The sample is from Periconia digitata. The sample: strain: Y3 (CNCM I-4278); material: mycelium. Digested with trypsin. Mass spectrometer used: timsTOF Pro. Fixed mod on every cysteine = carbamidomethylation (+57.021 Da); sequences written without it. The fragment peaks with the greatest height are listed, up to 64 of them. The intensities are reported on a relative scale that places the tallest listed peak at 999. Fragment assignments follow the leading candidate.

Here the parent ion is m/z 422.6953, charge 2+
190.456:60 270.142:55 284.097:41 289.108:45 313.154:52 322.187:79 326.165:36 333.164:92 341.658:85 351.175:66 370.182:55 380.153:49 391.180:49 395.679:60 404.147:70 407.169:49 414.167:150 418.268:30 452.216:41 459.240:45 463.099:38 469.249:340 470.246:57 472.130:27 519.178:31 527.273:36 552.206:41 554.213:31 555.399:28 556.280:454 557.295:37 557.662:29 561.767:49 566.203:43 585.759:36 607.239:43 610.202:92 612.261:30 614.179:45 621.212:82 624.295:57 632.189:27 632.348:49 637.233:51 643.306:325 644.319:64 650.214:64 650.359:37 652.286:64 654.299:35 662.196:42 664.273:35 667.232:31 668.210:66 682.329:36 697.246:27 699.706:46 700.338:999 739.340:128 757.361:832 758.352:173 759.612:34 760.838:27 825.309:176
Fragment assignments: 322.187 is y2, 469.249 is y3, 556.280 is y4, 700.338 is y6, 757.361 is y7, 313.154 is y5-H2O^2, 682.329 is y6-H2O, 739.340 is y7-H2O, 370.182 is y7-H2O^2
Likeliest peptide: SGGSSFFR
Assignment confidence: near certain
Monoisotopic mass: 843.3875 Da
Precursor mass error: -13.6 ppm
Share of listed intensity explained: 48%
Bonds covered: 5 of 7
Protein: Cell division control protein 48 (PDIGIT_LOCUS14113, A0A9W4XYZ5)
Residues: 786-793
Taxon: Periconia digitata
Termini: one end was not made by the enzyme